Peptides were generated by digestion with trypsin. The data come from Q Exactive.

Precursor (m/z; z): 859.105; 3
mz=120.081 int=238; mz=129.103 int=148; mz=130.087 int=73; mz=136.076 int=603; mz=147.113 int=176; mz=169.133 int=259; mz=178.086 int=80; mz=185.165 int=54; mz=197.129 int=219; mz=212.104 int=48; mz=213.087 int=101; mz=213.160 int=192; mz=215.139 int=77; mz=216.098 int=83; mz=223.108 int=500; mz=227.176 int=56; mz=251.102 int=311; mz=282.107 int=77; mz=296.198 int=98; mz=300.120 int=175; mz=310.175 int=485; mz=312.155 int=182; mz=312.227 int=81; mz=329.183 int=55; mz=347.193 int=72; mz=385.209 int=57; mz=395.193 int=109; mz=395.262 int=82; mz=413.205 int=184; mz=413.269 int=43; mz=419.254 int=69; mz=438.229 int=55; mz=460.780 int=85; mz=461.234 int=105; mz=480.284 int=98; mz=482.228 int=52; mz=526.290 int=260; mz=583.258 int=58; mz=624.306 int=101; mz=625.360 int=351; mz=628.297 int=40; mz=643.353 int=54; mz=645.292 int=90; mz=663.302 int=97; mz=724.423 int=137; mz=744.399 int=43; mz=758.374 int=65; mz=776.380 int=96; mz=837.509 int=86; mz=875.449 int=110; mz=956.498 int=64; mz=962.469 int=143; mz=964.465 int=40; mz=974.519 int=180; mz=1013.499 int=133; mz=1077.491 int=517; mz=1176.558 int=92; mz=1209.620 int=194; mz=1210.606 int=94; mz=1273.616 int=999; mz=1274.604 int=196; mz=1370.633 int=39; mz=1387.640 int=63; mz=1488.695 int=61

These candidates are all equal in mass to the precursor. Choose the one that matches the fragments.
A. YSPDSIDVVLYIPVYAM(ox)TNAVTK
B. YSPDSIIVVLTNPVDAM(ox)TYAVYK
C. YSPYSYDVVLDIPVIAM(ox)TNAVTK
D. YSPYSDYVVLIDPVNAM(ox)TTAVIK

The answer is B.

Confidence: firm
Peak labels:
ion	m/z
y11	1273.616
Imm-Y	136.076
y9	1077.491
a2	223.108
y2	310.175
internal PDSIIV	625.360
b2	251.102
internal PDSII	526.290
internal PV-28	169.133
internal PV	197.129
y11-64	1209.620
internal IV	213.160
internal PDSI	413.205
internal PVD	312.155
b9	974.519
y1	147.113
internal SPD	300.120
y1-18	129.103
y8	962.469
y9-64	1013.499
b8	875.449
internal PD	213.087
y4	480.284
b6	663.302
b7	776.380
y10	1176.558
b6-18	645.292
internal TN	216.098
internal IVV	312.227
internal SPD-18	282.107
internal LT	215.139
y1-17	130.087
b7-18	758.374
b9-18	956.498
y12	1387.640
y13	1488.695
internal II	227.176
internal LTN	329.183
internal IV-28	185.165
y5	643.353
internal NP	212.104
y6	744.399
y11-18^2	628.297
y12-17	1370.633